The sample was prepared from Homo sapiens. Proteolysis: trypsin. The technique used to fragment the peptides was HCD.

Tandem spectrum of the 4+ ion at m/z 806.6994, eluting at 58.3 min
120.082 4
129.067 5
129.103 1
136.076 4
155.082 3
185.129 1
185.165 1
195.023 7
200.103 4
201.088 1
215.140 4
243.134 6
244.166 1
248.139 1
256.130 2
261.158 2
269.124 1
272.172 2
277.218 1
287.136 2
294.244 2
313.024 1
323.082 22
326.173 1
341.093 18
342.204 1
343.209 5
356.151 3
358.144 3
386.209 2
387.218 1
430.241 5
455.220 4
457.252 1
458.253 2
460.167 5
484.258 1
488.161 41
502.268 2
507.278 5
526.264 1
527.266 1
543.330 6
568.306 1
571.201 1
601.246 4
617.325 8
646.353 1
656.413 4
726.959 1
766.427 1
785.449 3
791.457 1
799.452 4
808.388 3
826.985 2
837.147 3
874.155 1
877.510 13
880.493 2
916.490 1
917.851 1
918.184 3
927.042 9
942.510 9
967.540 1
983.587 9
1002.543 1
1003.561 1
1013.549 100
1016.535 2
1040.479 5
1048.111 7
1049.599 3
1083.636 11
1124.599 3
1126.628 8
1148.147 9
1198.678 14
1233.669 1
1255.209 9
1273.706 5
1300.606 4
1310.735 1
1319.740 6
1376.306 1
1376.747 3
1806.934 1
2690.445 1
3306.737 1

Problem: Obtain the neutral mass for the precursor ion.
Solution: From (m/z − 1.00728) × 4 we get 3222.768 Da.

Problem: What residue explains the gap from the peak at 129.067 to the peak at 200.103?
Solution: Peak-to-peak difference 71.036; matches alanine (A), residue mass 71.037.

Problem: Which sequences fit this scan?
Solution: GAASSVLELTEAELVTAEAVRSVWQRILPK
Certainty: very strong

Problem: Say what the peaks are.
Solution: 129.067: b2; 129.103: y1-H2O; 200.103: b3; 244.166: y2; 269.124: b4-H2O; 287.136: b4; 342.204: int. VLE; 343.209: int. VRS; 356.151: b5-H2O; 455.220: b6-H2O; 568.306: b7-H2O; 791.457: y13++; 799.452: y21+++; 826.985: y14++; 837.147: y22+++; 877.510: y15++; 917.851: y24+++; 918.184: y24+++ isotope; 927.042: y16++; 983.587: y17++; 1048.111: y18++; 1083.636: y19++; 1148.147: y20++; 1198.678: y21++; 1255.209: y22++; 1310.735: y23-H2O++; 1319.740: y23++

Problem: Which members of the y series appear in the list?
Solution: y2, y13, y14, y15, y16, y17, y18, y19, y20, y21, y22, y23 and y24.

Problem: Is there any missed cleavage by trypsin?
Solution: 2 in total, after R21 and R26.